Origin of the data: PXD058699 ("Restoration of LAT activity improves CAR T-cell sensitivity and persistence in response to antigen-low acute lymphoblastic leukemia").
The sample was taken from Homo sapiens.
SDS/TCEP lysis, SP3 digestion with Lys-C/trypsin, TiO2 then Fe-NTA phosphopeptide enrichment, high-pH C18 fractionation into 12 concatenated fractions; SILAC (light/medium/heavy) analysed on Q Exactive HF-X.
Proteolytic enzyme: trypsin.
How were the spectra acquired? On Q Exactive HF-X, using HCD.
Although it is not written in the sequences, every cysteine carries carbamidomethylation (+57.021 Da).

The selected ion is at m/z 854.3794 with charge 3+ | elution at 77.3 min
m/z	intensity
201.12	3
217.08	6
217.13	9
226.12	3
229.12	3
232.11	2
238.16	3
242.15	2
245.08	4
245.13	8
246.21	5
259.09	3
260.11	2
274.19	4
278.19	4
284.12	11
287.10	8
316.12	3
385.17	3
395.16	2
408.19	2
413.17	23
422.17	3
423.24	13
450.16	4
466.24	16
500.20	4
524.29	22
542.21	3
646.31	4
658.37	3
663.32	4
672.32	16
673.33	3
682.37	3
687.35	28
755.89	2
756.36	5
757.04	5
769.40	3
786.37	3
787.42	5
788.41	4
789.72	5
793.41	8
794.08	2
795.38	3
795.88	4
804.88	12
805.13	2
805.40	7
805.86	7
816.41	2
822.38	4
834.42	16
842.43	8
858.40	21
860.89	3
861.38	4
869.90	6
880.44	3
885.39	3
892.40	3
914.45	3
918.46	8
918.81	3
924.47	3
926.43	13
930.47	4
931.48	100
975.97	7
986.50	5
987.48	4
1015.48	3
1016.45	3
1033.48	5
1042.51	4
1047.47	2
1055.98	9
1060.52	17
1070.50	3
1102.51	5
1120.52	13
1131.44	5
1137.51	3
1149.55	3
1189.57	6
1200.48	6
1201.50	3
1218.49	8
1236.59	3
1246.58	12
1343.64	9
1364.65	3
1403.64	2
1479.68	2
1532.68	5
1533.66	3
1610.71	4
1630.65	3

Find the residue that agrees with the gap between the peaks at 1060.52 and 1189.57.
The distance between the peaks is 129.05, which fits the residue mass of glutamate (E), 129.04.

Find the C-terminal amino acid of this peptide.
Arginine, i.e. R.

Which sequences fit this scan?
LK(+4)S(ph)VEDEMDSPGEEPFYTGQGR(+6) (confidence 0.99)

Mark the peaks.
y(8) = 931.48, y(6) = 687.35, internal PGEE = 413.17, y(5) = 524.29, y(9) = 1060.52, y(7) = 834.42, y(8)²⁺ = 466.24, y(12)²⁺ = 672.32, b(10)-H3PO4 = 1120.52, y(4) = 423.24, y(11) = 1246.58, internal PGE = 284.12, internal PF-CO = 217.13, y(12) = 1343.64, internal PF = 245.13, b(8)-H3PO4 = 918.46, b(10) = 1218.49, internal ED-CO = 217.08, b(10)-H2O = 1200.48, y(10) = 1189.57, b(9)-H3PO4 = 1033.48, b(14)-H3PO4 = 1532.68, b(2) = 246.21, b(7)-H3PO4 = 787.42, y(12)-H2O²⁺ = 663.32, y(9)-H2O = 1042.51, b(8)-NH3²⁺ = 500.20, internal ED = 245.08, b(6)-H3PO4 = 658.37, y(8)-NH3 = 914.45, y(2) = 238.16, b(14) = 1630.65, internal EE = 259.09, internal VE-CO = 201.12, b(7) = 885.39, internal GEE = 316.12, internal VE = 229.12, y(7)-H2O = 816.41, internal PFY = 408.19, b(13)-H3PO4 = 1403.64

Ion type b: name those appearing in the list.
b2, b7, b10 and b14.

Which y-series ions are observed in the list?
y2, y4, y5, y6, y7, y8, y9, y10, y11 and y12.

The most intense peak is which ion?
m/z 931.48, ion y(8), the last 8 residues (PFYTGQGR), charge 1+.

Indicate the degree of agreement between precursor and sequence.
The error is +3.5 ppm, given a calculated m/z of 854.3764.